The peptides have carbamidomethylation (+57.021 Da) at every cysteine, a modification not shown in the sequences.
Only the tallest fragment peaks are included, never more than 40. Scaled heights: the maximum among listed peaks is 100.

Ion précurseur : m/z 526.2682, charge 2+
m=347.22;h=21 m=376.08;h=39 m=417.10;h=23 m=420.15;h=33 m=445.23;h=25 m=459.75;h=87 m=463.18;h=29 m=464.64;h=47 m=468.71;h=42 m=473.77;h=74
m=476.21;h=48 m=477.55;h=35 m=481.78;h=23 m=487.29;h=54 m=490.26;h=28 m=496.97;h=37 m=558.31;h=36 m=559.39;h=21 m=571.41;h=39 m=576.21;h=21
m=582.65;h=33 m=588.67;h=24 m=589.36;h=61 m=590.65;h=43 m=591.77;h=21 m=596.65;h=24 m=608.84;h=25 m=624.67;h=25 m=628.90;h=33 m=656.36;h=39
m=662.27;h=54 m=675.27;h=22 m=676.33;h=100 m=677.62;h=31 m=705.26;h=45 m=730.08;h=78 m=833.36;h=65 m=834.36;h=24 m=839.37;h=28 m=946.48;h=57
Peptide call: DPYSLEKLS
Estimated probability: 99%
Close rivals: none in contention
Precursor mass error: -1.4 ppm; Explained intensity: 38%; Bonds covered: 8 of 8; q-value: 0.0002; Protein: Endoplasmic reticulum transmembrane helix translocase (cta4, O14072); Residues: 507-515; Species: Schizosaccharomyces pombe; Stretches of unproven order: none
Assignments: y3 at 347.22; b3 at 376.08; y7++ at 420.15; b4 at 463.18; y8++ at 468.71; y4 at 476.21; b5 at 576.21; y5 at 589.36; y6 at 676.33; b6 at 705.26; b7 at 833.36; b7 isotope at 834.36; y7 at 839.37; b8 at 946.48

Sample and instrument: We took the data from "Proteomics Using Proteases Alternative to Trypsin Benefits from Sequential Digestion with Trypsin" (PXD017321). The material is from Schizosaccharomyces pombe OY26. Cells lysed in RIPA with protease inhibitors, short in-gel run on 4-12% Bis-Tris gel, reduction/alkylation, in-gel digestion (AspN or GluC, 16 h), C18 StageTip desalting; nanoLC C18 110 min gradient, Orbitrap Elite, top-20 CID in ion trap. The sample: strain: oy26; material: whole cell lysate; extract: in-gel digest with AspN. Digestion protease: Asp-N. Spectra were acquired by CID fragmentation; the instrument was LTQ Orbitrap Elite. Expect fragment mass errors of up to 0.5 m/z.